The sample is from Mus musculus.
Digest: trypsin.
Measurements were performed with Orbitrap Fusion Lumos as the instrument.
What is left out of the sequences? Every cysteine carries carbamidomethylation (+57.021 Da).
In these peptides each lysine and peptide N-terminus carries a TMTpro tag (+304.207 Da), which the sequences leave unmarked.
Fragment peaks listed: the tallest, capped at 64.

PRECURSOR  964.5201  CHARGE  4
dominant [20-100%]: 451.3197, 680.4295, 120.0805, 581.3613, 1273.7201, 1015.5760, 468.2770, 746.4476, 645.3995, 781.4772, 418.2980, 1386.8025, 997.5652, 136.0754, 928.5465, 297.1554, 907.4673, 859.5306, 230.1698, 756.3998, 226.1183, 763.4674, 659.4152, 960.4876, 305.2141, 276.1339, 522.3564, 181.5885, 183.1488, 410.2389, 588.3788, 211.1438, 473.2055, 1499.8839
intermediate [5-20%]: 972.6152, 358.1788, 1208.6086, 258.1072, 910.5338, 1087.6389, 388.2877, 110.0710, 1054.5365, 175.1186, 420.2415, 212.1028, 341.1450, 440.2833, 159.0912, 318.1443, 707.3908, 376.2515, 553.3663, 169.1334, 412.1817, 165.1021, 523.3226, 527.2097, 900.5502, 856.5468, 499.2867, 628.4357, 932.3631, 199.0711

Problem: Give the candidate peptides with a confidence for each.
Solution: YLVTFSPLM[+15.9949]DTQDDPQAIIIWDILTGHK - 99%

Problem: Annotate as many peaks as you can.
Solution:
451.32 y1
588.38 y2
645.40 y3
746.45 y4
859.53 y5
972.62 y6
1087.64 y7
1273.72 y8
1386.80 y9
1499.88 y10
468.28 b1
581.36 b2
680.43 b3
781.48 b4
928.55 b5
1015.58 b6
763.47 b4-H2O
910.53 b5-H2O
997.57 b6-H2O
440.28 a1
553.37 a2
900.55 a5
183.15 internal-PL-CO
211.14 internal-PL
226.12 internal-PQ
297.16 internal-PQA
341.15 internal-DPQ
358.18 internal-PLM[+15.9949]
410.24 internal-PQAI
412.18 internal-DPQA
473.21 internal-PLM[+15.9949]D
523.32 internal-PQAII
110.07 imm(H)
120.08 imm(F)
136.08 imm(Y)
159.09 imm(W)
305.21 intact tag

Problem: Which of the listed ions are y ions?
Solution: y1, y2, y3, y4, y5, y6, y7, y8, y9 and y10.

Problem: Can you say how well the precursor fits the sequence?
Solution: The theoretical value, m/z 964.5188, yields a relative error of +1.3 ppm.

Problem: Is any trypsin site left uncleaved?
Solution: It has none.